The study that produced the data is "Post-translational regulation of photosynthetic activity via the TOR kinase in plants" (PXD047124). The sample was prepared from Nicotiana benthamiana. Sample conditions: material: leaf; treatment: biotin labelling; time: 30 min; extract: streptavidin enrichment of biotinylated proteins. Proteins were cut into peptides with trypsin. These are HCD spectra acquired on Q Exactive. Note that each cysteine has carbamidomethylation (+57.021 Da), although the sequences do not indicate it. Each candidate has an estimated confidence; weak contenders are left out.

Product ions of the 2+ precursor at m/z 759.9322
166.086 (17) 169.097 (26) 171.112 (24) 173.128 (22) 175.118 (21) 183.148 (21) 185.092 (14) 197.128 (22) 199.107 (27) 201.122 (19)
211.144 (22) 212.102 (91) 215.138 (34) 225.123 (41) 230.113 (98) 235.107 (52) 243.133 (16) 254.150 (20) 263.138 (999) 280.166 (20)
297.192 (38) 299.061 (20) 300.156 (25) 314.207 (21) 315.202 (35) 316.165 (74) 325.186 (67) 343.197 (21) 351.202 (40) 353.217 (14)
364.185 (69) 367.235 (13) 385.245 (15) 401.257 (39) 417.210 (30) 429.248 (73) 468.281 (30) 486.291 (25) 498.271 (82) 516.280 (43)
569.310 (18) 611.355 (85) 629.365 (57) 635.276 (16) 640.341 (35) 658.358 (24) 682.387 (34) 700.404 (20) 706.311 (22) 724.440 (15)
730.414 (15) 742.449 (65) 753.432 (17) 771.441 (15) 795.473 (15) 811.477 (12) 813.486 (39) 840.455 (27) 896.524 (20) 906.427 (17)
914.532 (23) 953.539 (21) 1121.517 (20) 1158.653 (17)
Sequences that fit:
1. AASLPAFISLLATPF: 99%
Mass error: +0.3 ppm; Explained intensity: 67%; Cleavages seen: 7 of 14; Protein match: Dicarboxylate transporter 2.1, chloroplastic-like (LOC104224956, A0A1U7W8P1); Residues: 331-345; Specificity: one end was not made by the enzyme; Stretches of unproven order: A1-S3, P5-F7, S9-A12
Labelled peaks:
mz,ion
166.086,y1
263.138,y2
364.185,y3
230.113,b3
343.197,b4
658.358,b7
771.441,b8
417.210,y4-H2O
730.414,y7-H2O
1158.653,y11-H2O
212.102,b3-H2O
325.186,b4-H2O
640.341,b7-H2O
753.432,b8-H2O
840.455,b9-H2O
953.539,b10-H2O
315.202,a4
169.097,int PA
171.112,int TP-CO
173.128,int SL-CO
183.148,int LP-CO
199.107,int TP
201.122,int SL
211.144,int LP
314.207,int ISL
316.165,int PAF
385.245,int SLLA
429.248,int LPAF
516.280,int PAFIS
629.365,int PAFISL